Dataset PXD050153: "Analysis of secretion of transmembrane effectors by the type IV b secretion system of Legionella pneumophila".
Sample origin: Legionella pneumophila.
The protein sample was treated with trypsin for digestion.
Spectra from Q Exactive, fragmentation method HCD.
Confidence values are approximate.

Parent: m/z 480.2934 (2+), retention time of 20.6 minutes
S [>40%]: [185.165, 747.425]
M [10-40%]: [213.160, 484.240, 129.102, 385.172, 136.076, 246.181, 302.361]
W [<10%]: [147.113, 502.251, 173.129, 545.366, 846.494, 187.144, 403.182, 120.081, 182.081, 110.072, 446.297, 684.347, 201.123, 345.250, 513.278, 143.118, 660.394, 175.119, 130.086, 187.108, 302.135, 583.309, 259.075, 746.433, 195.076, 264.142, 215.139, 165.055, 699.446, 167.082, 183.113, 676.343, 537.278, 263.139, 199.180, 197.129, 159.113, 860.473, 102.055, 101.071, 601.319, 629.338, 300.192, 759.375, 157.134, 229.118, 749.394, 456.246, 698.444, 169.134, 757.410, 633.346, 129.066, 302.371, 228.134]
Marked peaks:
y1 147.113
y2 246.181
y3 345.250
y4 446.297
y5 545.366
y6 660.394
y7 747.425
y8 846.494
b2 213.160
b3 300.192
y1-H2O 129.102
y1-NH3 130.086
y4-NH3++ 215.139
a2 185.165
int. VS-CO 159.113
int. VT-CO 173.129
int. VT-H2O 183.113
int. VS 187.108
int. VT 201.123
int. VSD 302.135
int. SDVT 403.182
Top candidate: LVSDVTVVK, 0.99
Modifications: none | Theoretical neutral mass: 958.5699 Da | Bonds covered: 8 of 8 | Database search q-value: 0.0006 | Precursor neutral mass: 958.572 Da